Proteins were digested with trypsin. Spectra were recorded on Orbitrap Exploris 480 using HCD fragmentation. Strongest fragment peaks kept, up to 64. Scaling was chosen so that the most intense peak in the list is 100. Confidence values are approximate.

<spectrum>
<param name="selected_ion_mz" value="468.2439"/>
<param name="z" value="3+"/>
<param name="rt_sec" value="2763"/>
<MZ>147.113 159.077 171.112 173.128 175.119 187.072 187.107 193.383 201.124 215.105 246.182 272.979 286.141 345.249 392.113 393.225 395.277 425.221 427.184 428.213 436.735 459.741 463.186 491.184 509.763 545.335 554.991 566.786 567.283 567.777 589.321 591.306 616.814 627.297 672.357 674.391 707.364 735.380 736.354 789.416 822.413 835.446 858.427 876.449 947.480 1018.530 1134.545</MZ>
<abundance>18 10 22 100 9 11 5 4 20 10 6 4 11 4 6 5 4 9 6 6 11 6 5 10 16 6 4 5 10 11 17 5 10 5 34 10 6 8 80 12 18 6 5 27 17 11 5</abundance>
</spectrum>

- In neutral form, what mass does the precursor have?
  It comes to 1401.710 Da, via (m/z − 1.00728) × 3.

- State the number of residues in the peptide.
  Number of residues: 13.

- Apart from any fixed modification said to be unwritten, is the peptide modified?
  No, there is none to report.

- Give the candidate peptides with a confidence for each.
  1. AVVDAASDEERLK (99%)

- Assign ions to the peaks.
  y7 876.449; b2 171.112; y1 147.113; y8 947.480; y9^2 509.763; y6 789.416; internal VDA 286.141; y9 1018.530; y5 674.391; y10^2 567.283; y11^2 616.814; y4 545.335; y7-H2O 858.427